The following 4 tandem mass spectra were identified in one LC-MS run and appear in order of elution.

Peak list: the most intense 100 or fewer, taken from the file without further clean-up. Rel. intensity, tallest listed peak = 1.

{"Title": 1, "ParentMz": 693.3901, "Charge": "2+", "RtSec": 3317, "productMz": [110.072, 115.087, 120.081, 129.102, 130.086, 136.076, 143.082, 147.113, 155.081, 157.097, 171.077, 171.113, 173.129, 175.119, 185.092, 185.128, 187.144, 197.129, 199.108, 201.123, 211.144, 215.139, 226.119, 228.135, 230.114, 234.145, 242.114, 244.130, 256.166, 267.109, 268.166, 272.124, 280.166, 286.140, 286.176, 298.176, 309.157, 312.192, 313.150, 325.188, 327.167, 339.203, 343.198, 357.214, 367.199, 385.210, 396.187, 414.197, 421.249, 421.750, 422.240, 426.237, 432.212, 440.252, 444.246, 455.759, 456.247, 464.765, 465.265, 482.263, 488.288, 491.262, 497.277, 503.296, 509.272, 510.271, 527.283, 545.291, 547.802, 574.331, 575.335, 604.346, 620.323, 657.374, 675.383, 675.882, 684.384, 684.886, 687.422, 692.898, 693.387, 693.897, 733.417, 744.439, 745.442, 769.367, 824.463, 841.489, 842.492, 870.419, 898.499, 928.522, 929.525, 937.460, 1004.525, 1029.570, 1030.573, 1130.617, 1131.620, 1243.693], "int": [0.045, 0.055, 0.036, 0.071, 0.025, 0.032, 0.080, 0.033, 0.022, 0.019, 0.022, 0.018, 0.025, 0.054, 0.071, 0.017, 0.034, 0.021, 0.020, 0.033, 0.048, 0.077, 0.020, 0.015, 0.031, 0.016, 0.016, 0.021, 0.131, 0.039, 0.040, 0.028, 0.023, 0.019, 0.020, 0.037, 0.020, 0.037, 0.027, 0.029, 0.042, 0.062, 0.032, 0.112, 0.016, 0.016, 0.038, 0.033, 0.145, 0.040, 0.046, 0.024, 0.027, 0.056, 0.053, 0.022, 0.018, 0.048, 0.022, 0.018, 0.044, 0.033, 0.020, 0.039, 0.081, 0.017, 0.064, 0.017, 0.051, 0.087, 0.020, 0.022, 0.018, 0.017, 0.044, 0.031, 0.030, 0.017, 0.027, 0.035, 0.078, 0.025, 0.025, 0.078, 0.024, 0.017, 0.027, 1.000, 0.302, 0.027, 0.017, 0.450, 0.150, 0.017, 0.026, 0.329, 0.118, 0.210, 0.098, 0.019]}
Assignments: 175.119 [y1 +R] | 503.296 [y4 +TNI] | 574.331 [y5 +A] | 687.422 [y6 +L] | 744.439 [y7 +G] | 841.489 [y8 +P] | 421.249 [y8++] | 928.522 [y9 +S] | 464.765 [y9++] | 1029.570 [y10 +T] | 1130.617 [y11 +T] | 1243.693 [y12 +L] | 143.082 [b2 +AA] | 256.166 [b3 +L] | 357.214 [b4 +T] | 545.291 [b6 +TS] | 824.463 [y8-NH3] | 455.759 [y9-H2O++] | 456.247 [y9-NH3++] | 339.203 [b4-H2O] | 440.252 [b5-H2O] | 527.283 [b6-H2O] | 115.087 [a2] | 684.384 [precursor-H2O++] | 693.387 [precursor++] | 155.081 [PG internal] | 157.097 [SP-CO internal] | 171.113 [GL internal] | 185.092 [SP internal] | 185.128 [AL internal] | 187.144 [LT-CO internal] | 197.129 [LT-H2O internal] | 215.139 [LT internal] | 228.135 [NI internal] | 242.114 [SPG internal] | 268.166 [PGL internal] | 286.140 [TSP internal] | 286.176 [ALT internal] | 343.198 [GLAT internal] | 421.750 [y8++ isotope] | 465.265 [y9++ isotope] | 575.335 [y5 isotope] | 684.886 [precursor-H2O++ isotope] | 745.442 [y7 isotope] | 842.492 [y8 isotope] | 929.525 [y9 isotope] | 1030.573 [y10 isotope] | 1131.620 [y11 isotope]
Interpretation: AALTTSPGLATNIR, very strong, 99%
Modifications: none
Chemical formula: C59H104N18O20
Precursor error: -1.3 ppm
Intensity explained: 74%

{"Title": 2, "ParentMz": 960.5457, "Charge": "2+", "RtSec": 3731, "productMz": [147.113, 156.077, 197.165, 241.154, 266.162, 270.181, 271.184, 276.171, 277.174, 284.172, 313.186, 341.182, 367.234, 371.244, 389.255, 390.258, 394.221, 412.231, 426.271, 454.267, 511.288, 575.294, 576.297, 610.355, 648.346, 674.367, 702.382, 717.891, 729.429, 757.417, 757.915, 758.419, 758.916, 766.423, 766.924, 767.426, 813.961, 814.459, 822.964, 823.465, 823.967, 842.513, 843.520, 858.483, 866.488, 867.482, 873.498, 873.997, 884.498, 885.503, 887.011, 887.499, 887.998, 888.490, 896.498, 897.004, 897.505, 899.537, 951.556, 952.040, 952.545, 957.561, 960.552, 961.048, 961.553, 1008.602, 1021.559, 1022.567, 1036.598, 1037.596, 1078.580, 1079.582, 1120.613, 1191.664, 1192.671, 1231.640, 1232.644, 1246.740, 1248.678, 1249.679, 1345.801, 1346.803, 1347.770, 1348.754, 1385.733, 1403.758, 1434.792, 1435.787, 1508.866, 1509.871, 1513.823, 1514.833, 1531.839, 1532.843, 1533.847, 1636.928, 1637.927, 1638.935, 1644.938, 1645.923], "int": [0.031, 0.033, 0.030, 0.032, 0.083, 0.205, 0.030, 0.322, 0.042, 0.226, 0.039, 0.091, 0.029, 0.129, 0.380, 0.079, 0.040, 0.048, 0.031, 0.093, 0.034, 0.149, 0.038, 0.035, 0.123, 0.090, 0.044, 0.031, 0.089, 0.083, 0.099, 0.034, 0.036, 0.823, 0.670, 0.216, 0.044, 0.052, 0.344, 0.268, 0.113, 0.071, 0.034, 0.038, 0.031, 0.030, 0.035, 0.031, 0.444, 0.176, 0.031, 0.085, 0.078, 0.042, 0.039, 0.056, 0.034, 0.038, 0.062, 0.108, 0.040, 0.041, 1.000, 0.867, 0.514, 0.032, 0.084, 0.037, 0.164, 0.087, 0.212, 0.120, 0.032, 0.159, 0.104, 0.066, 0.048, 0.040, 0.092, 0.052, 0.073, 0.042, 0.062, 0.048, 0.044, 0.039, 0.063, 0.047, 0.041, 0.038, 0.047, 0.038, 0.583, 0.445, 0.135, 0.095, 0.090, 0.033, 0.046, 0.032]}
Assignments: 147.113 [y1 +K] | 284.172 [y2 +H] | 412.231 [y3 +Q] | 575.294 [y4 +Y] | 674.367 [y5 +V] | 884.498 [y7 +PI] | 1021.559 [y8 +H] | 511.288 [y8++] | 1078.580 [y9 +G] | 1191.664 [y10 +I] | 1434.792 [y13 +SGV] | 717.891 [y13++] | 1531.839 [y14 +P] | 766.423 [y14++] | 1644.938 [y15 +L] | 822.964 [y15++] | 887.011 [y16++ +K] | 276.171 [b2 +FK] | 389.255 [b3 +L] | 729.429 [b7] | 842.513 [b8 +I] | 899.537 [b9 +G] | 1036.598 [b10 +H] | 1246.740 [b12 +PI] | 1345.801 [b13 +V] | 1508.866 [b14 +Y] | 1636.928 [b15 +Q] | 887.499 [b16++ +H] | 266.162 [y2-H2O] | 394.221 [y3-H2O] | 1513.823 [y14-H2O] | 757.417 [y14-H2O++] | 757.915 [y14-NH3++] | 813.961 [y15-H2O++] | 814.459 [y15-NH3++] | 371.244 [b3-H2O] | 1008.602 [a10] | 952.040 [precursor-NH3++] | 960.552 [precursor++] | 270.181 [GVI internal] | 341.182 [PSGV internal] | 426.271 [KLPS internal] | 454.267 [PSGVI internal] | 271.184 [GVI internal isotope] | 277.174 [b2 isotope] | 390.258 [b3 isotope] | 576.297 [y4 isotope] | 758.419 [y14-NH3++ isotope] | 758.916 [y14-NH3++ 2nd isotope] | 766.924 [y14++ isotope] | 767.426 [y14++ 2nd isotope] | 823.465 [y15++ isotope] | 823.967 [y15++ 2nd isotope] | 843.520 [b8 isotope] | 885.503 [y7 isotope] | 887.998 [b16++ isotope] | 952.545 [precursor-NH3++ isotope] | 961.048 [precursor++ isotope] | 961.553 [precursor++ 2nd isotope] | 1022.567 [y8 isotope] | 1037.596 [b10 isotope] | 1079.582 [y9 isotope] | 1192.671 [y10 isotope] | 1346.803 [b13 isotope] | 1435.787 [y13 isotope] | 1509.871 [b14 isotope] | 1514.833 [y14-H2O isotope] | 1532.843 [y14 isotope] | 1533.847 [y14 2nd isotope] | 1637.927 [b15 isotope] | 1638.935 [b15 2nd isotope]
Interpretation: FKLPSGVIGHPIVYQHK, very strong, 99%
Modifications: none
Chemical formula: C92H142N24O21
Precursor error: -0.7 ppm
Intensity explained: 90%

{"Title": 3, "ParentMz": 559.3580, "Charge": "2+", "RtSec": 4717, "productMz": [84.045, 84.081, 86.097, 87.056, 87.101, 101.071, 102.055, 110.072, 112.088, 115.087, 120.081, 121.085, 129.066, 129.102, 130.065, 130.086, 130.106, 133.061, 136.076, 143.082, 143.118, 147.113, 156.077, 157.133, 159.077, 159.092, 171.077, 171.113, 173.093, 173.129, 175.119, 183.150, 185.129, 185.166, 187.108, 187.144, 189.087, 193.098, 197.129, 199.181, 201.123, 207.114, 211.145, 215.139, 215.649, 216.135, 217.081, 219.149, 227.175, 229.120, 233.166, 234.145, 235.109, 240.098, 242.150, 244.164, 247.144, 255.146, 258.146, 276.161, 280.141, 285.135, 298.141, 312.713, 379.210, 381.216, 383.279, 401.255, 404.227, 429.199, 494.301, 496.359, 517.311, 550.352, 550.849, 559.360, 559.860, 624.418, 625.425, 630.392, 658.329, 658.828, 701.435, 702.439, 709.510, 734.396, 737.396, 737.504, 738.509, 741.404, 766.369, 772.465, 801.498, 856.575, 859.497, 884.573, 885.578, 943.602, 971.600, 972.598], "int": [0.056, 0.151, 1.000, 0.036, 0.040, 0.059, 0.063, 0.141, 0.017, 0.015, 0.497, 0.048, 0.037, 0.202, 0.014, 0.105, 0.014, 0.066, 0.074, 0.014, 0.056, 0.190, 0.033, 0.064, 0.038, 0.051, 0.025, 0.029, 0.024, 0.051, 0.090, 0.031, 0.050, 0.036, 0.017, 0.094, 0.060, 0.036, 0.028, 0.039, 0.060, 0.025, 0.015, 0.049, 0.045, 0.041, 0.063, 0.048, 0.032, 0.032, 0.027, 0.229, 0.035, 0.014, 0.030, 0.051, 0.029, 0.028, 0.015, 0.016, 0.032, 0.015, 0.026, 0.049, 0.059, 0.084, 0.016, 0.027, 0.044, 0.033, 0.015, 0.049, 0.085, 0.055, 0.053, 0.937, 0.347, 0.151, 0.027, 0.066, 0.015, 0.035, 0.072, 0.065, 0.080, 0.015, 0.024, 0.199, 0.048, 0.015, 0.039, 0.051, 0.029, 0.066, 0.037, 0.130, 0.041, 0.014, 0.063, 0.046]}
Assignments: 147.113 [y1 +K] | 234.145 [y2 +S] | 381.216 [y3 +F] | 494.301 [y4 +I] | 383.279 [b3 +RLL] | 496.359 [b4 +L] | 624.418 [b5 +Q] | 312.713 [b5++] | 737.504 [b6 +I] | 884.573 [b7 +F] | 971.600 [b8 +S] | 129.102 [y1-H2O] | 130.086 [y1-NH3] | 216.135 [y2-H2O] | 943.602 [y8-H2O] | 709.510 [a6] | 856.575 [a7] | 550.352 [precursor-H2O++] | 559.360 [precursor++] | 199.181 [LL-CO internal] | 207.114 [FS-CO internal] | 227.175 [LL internal] | 235.109 [FS internal] | 242.150 [LQ internal] | 84.045 [Imm-Q-NH3] | 84.081 [Imm-K-NH3] | 86.097 [Imm-L/I] | 101.071 [Imm-Q] | 112.088 [Imm-R-NH3] | 120.081 [Imm-F] | 87.101 [Imm-L/I isotope] | 121.085 [Imm-F isotope] | 130.106 [y1-H2O isotope] | 550.849 [precursor-H2O++ isotope] | 559.860 [precursor++ isotope] | 625.425 [b5 isotope] | 738.509 [b6 isotope] | 885.578 [b7 isotope] | 972.598 [b8 isotope]
Interpretation: RLLLQIFSK, very strong, 99%
Modifications: none
Chemical formula: C53H92N14O12
Precursor error: -0.4 ppm
Intensity explained: 67%
Source protein: 4-hydroxyphenylpyruvate dioxygenase (hppD, A0ABX6EKH2)

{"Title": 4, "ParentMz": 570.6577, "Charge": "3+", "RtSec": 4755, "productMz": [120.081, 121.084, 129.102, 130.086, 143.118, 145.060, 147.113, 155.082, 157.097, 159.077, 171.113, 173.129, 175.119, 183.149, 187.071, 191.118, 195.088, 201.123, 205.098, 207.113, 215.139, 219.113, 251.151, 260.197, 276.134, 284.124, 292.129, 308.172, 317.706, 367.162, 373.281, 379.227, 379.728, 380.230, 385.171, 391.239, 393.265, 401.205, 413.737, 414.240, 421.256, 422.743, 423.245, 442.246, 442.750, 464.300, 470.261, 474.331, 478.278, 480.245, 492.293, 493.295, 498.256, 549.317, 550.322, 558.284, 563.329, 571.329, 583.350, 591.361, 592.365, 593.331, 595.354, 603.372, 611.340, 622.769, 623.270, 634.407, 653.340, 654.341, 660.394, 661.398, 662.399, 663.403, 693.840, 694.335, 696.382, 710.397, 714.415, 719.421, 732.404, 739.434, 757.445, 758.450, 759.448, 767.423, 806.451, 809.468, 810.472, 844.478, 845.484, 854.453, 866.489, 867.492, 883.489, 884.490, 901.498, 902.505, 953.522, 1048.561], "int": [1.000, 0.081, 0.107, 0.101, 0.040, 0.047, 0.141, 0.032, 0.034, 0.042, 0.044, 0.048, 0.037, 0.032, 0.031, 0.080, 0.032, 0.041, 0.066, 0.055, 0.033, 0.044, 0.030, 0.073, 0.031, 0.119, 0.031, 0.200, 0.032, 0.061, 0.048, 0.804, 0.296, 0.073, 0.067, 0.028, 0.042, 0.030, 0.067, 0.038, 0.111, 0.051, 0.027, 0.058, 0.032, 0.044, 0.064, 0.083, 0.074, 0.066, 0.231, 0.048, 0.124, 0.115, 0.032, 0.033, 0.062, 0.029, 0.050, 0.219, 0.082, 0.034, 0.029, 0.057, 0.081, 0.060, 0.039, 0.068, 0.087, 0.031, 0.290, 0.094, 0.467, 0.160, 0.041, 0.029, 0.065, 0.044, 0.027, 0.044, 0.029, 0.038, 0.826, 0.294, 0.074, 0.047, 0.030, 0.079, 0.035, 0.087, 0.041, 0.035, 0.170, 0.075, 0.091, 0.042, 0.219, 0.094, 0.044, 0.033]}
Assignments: 147.113 [y1 +K] | 260.197 [y2 +L] | 373.281 [y3 +L] | 474.331 [y4 +T] | 603.372 [y5 +E] | 660.394 [y6 +G] | 757.445 [y7 +P] | 379.227 [y7++] | 844.478 [y8 +S] | 422.743 [y8++] | 901.498 [y9 +G] | 1048.561 [y10 +F] | 171.113 [b2 +LG] | 308.172 [b3 +H] | 421.256 [b4 +I] | 492.293 [b5 +A] | 591.361 [b6 +V] | 662.399 [b7 +A] | 809.468 [b8 +F] | 866.489 [b9 +G] | 953.522 [b10 +S] | 129.102 [y1-H2O] | 130.086 [y1-NH3] | 739.434 [y7-H2O] | 413.737 [y8-H2O++] | 883.489 [y9-H2O] | 442.246 [y9-H2O++] | 143.118 [a2] | 464.300 [a5] | 634.407 [a7] | 145.060 [GS internal] | 155.082 [PG internal] | 159.077 [GE-CO internal] | 187.071 [GE internal] | 191.118 [AF-CO internal] | 195.088 [GH internal] | 205.098 [FG internal] | 215.139 [TL internal] | 219.113 [AF internal] | 251.151 [HI internal] | 276.134 [AFG internal] | 284.124 [PGE internal] | 292.129 [FGS internal] | 385.171 [PGET internal] | 401.205 [GETL internal] | 498.256 [PGETL internal] | 611.340 [PGETLL internal] | 120.081 [Imm-F] | 121.084 [Imm-F isotope] | 379.728 [y7++ isotope] | 380.230 [y7++ 2nd isotope] | 414.240 [y8-H2O++ isotope] | 423.245 [y8++ isotope] | 442.750 [y9-H2O++ isotope] | 493.295 [b5 isotope] | 592.365 [b6 isotope] | 661.398 [y6 isotope] | 663.403 [b7 isotope] | 758.450 [y7 isotope] | 759.448 [y7 2nd isotope] | 810.472 [b8 isotope] | 845.484 [y8 isotope] | 867.492 [b9 isotope] | 884.490 [y9-H2O isotope] | 902.505 [y9 isotope]
Interpretation: LGHIAVAFGSPGETLLK, very strong, 99%
Modifications: none
Chemical formula: C79H128N20O22
Precursor error: +0.0 ppm
Intensity explained: 84%
Source protein: Methanol oxidation system protein MoxJ (moxJ, A0A3G8MBM1)

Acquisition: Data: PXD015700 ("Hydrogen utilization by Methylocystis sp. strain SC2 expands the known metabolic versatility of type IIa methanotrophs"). This sample is of Methylocystis hydrogenophila origin. Sample details: strain: SC2; material: cells. The peptides result from digestion with trypsin. These spectra were measured on Q Exactive.